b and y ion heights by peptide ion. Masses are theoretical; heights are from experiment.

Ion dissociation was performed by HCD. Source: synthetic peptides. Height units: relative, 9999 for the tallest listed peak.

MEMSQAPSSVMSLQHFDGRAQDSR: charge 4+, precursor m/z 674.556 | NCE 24
261.090 5454 (b2+)
262.151 2727 (y2+)
392.131 909 (b3+)
658.808 909 (y11++)
673.322 9999 (y18+++)
678.259 909 (b6+)
697.001 4545 (y19+++)
758.866 909 (y13++)
768.698 1817 (y21+++)
812.378 2727 (y22+++)
824.386 1817 (y14++)
1009.479 4545 (y18++)
1044.998 1817 (y19++)

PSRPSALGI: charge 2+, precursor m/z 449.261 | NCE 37
132.102 4299 (y1+)
185.092 300 (b2+)
189.123 4599 (y2+)
263.143 600 (b5++)
298.661 1000 (b6++)
302.207 200 (y3+)
341.193 3401 (b3+)
355.203 200 (b7++)
383.714 200 (b8++)
525.278 1600 (b5+)
596.315 9999 (b6+)
709.399 2500 (b7+)
713.430 300 (y7+)
766.421 3601 (b8+)
800.462 1600 (y8+)

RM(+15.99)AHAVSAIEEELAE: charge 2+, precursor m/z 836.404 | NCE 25
148.060 300 (y1+)
219.098 400 (y2+)
332.182 200 (y3+)
420.711 500 (b8++)
461.224 100 (y4+)
477.253 400 (b9++)
512.240 300 (b4+)
541.774 1100 (b10++)
583.277 300 (b5+)
590.267 200 (y5+)
606.296 2400 (b11++)
670.817 9999 (b12++)
682.345 900 (b6+)
719.309 100 (y6+)
727.359 5000 (b13++)
762.877 2700 (b14++)
769.377 200 (b7+)
840.414 300 (b8+)
953.499 800 (b9+)
1082.541 400 (b10+)
1211.584 200 (b11+)
1340.626 400 (b12+)

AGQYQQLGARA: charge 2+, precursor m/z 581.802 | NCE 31
129.066 2400 (b2+)
246.156 1300 (y2+)
257.124 7402 (b3+)
317.193 1300 (y3+)
374.215 9901 (y4+)
420.188 2600 (b4+)
453.743 800 (y8++)
487.299 6201 (y5+)
517.773 400 (y9++)
537.278 300 (b10++)
546.283 400 (y10++)
548.246 1100 (b5+)
615.357 8798 (y6+)
676.305 600 (b6+)
743.416 9701 (y7+)
789.389 700 (b7+)
906.479 9999 (y8+)
1034.538 400 (y9+)
1091.559 300 (y10+)

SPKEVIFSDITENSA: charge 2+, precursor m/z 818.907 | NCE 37
177.087 4499 (y2+)
185.092 3200 (b2+)
291.130 2300 (y3+)
313.187 3100 (b3+)
401.229 600 (b7++)
420.173 300 (y4+)
442.230 7699 (b4+)
444.745 200 (b8++)
502.258 1600 (b9++)
521.220 400 (y5+)
541.298 8900 (b5+)
558.800 300 (b10++)
654.382 9999 (b6+)
775.391 600 (y14++)
801.451 3501 (b7+)
888.483 1200 (b8+)
1003.509 6298 (b9+)
1116.594 1000 (b10+)
1217.641 200 (b11+)
1346.684 200 (b12+)

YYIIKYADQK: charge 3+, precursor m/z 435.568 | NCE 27
147.113 2084 (y1+)
275.171 7499 (y2+)
312.653 417 (y5++)
327.134 6249 (b2+)
376.701 4167 (y6++)
390.198 1666 (y3+)
433.243 5414 (y7++)
440.218 1666 (b3+)
461.235 3332 (y4+)
489.785 9999 (y8++)
571.316 9999 (y9++)
624.299 9584 (y5+)
681.397 417 (b5+)
752.394 9164 (y6+)
865.478 4167 (y7+)

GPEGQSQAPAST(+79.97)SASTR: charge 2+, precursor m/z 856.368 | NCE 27
155.081 500 (b2+)
175.119 300 (y1+)
276.167 300 (y2+)
284.124 900 (b3+)
341.146 300 (b4+)
363.199 800 (y3+)
434.236 400 (y4+)
469.204 1300 (b5+)
521.268 1300 (y5+)
556.236 700 (b6+)
684.295 1100 (b7+)
702.282 400 (y6+)
714.809 600 (y14++)
755.332 3601 (b8+)
827.857 300 (y16++)
852.385 200 (b9+)
923.422 700 (b10+)
957.404 9999 (y9+)
1010.454 600 (b11+)
1028.441 3300 (y10+)
1156.499 300 (y11+)
1191.468 200 (b12+)
1243.531 2600 (y12+)
1349.537 200 (b14+)
1428.611 600 (y14+)

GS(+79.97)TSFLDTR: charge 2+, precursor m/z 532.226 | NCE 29
175.119 400 (y1+)
225.027 200 (b2+)
276.167 9999 (y2+)
326.177 100 (y5++)
391.194 3501 (y3+)
504.278 5600 (y4+)
651.346 6699 (y5+)
738.378 9599 (y6+)
839.426 600 (y7+)

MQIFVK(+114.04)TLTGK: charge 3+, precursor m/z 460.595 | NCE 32
147.113 1700 (y1+)
204.134 4399 (y2+)
260.106 9999 (b2+)
305.182 7099 (y3+)
373.190 4499 (b3+)
381.229 800 (y6++)
418.266 3401 (y4+)
430.764 1300 (y7++)
504.298 1500 (y8++)
519.314 9301 (y5+)
520.259 1100 (b4+)
560.840 200 (y9++)
619.327 900 (b5+)
761.452 4499 (y6+)
860.520 2500 (y7+)
1007.588 1899 (y8+)

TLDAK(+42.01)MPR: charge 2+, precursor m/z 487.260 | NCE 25
175.119 100 (y1+)
215.139 2600 (b2+)
272.172 700 (y2+)
287.163 100 (y4++)
330.166 800 (b3+)
380.195 400 (y6++)
401.203 200 (b4+)
403.212 900 (y3+)
436.737 400 (y7++)
571.309 200 (b5+)
573.318 1000 (y4+)
644.355 1600 (y5+)
759.382 9999 (y6+)
872.466 200 (y7+)

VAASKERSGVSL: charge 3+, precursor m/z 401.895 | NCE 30
132.102 9999 (y1+)
171.113 7997 (b2+)
219.134 8300 (y2+)
242.150 2099 (b3+)
329.182 900 (b4+)
438.251 1999 (y8++)
443.741 3200 (b9++)
481.767 2400 (y9++)
493.275 2300 (b10++)
517.285 3701 (y10++)
536.791 1899 (b11++)
552.804 7402 (y11++)
747.400 2400 (y7+)
875.495 1100 (y8+)
886.474 3000 (b9+)
962.527 1400 (y9+)

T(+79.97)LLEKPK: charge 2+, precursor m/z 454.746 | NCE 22
147.113 400 (y1+)
244.166 2199 (y2+)
295.105 1500 (b2+)
307.697 1800 (y5++)
364.239 1800 (y6++)
372.261 2199 (y3+)
408.189 700 (b3+)
501.303 5000 (y4+)
537.232 200 (b4+)
614.387 9999 (y5+)
727.471 4599 (y6+)